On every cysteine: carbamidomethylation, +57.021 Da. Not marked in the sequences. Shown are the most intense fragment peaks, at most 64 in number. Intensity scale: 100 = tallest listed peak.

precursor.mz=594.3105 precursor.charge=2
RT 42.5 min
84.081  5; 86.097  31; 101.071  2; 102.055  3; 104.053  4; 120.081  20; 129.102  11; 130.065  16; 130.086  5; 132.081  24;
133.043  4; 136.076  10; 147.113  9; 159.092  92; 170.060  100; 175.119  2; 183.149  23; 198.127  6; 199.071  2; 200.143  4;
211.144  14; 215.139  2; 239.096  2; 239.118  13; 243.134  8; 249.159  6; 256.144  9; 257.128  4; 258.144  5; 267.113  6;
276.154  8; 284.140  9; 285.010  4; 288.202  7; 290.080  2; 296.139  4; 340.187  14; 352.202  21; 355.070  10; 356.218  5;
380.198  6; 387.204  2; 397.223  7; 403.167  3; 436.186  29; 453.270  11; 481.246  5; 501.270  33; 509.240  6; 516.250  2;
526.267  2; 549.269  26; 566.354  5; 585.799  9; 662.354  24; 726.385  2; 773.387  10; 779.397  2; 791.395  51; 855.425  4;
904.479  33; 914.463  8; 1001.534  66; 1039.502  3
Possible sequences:
  WPLELLCEK (50%)
  WPLELICEK (50%)
Mass alone cannot separate the I and L versions.
Assigned peaks for the first candidate: 159.092 is immonium W, 1001.534 is y8, 791.395 is y6, 904.479 is y7, 501.270 is y8^2+, 86.097 is immonium L/I, 436.186 is y3, 549.269 is y4, 662.354 is y5, 183.149 is internal PL-CO, 211.144 is internal PL, 340.187 is internal PLE, 129.102 is y1-H2O, 453.270 is internal PLEL, 773.387 is y6-H2O, 256.144 is a2, 284.140 is b2, 585.799 is prec-NH3^2+, 147.113 is y1, 276.154 is y2, 243.134 is internal LE, 397.223 is b3, 356.218 is internal LEL, 130.086 is y1-NH3, 84.081 is immonium K-NH3, 566.354 is internal PLELL, 258.144 is y2-H2O, 133.043 is immonium C(cam), 102.055 is immonium E, 403.167 is internal LCE, 726.385 is internal PLELLC, 215.139 is internal LE-CO, 290.080 is internal CE, 516.250 is internal ELLC, 387.204 is internal LLC, 526.267 is b4

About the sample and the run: Species of origin: Homo sapiens. The sample: run type: fraction series; strain: MHCC97H; material: cells; health: hepatocellular carcinoma; method: Q Exactive, data-dependent LC-MS/MS; fraction: fraction 11. Fragmentation was carried out by HCD.